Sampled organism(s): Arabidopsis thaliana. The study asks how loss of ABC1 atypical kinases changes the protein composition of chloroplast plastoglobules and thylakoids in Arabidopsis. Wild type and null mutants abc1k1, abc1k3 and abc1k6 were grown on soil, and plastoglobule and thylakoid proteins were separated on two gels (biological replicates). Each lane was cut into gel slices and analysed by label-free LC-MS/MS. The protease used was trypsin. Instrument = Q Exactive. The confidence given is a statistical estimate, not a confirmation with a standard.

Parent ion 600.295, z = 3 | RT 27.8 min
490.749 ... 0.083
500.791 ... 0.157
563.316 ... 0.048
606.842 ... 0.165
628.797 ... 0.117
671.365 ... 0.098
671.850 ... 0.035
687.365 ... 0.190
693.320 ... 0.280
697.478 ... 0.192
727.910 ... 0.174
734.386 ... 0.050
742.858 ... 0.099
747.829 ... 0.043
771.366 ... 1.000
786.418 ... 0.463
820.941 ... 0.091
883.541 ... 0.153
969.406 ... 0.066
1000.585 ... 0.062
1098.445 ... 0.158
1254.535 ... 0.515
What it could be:
- EKGVEFEYREEDLR (90%)
Calculated mass: 1797.8533 Da; Explained intensity: 38%; Backbone bonds with an ion: 5 of 13; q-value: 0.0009; Organism: Arabidopsis thaliana
Explained peaks:
y7^2 490.749
y9^2 628.797
y10^2 693.320
y11^2 742.858
b12-NH3^2 747.829
y12^2 771.366